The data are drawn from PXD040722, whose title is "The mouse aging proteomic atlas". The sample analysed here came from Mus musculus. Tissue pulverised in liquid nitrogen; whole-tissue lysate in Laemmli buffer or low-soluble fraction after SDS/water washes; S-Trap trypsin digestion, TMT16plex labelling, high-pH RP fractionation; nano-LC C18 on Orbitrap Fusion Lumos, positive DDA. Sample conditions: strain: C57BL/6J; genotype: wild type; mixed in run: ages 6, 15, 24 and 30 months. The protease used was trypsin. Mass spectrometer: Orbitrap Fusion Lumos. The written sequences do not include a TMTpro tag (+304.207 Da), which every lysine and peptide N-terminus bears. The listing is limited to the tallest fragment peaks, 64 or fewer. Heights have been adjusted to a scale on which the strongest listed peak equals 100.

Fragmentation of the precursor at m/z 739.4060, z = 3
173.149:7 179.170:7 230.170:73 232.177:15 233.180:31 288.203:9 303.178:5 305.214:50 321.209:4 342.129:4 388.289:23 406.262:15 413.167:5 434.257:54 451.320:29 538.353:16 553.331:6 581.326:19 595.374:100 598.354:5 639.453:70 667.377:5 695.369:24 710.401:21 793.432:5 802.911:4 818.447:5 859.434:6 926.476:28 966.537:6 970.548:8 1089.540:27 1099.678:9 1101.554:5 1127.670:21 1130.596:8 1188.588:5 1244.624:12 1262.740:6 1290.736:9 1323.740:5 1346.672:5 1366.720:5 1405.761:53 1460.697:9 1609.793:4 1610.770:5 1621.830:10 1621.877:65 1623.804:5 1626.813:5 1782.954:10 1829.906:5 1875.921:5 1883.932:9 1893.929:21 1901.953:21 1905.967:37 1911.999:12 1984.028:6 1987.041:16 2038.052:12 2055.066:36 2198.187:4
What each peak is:
- 451.320: y1
- 538.353: y2
- 595.374: y3
- 710.401: y4
- 926.476: y6
- 1089.540: y7
- 818.447: y9++
- 1782.954: y10
- 434.257: b1
- 581.326: b2
- 695.369: b3
- 1127.670: b4
- 1290.736: b5
- 1405.761: b6
- 1621.830: b8
- 793.432: y5-H2O
- 802.911: b8-NH3++
- 406.262: a1
- 553.331: a2
- 667.377: a3
- 1099.678: a4
- 1262.740: a5
- 305.214: intact tag
Call: EFNKYDTDGSK
How sure: confident, 99%
PTMs: only the fixed ones
Calculated mass: 2215.1942 Da
Explained intensity: 47%
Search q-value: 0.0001
Source protein: Actin-related protein 3 (Actr3, Q99JY9)
Residues: 241-251
Organism: Mus musculus
Order taken from the database: none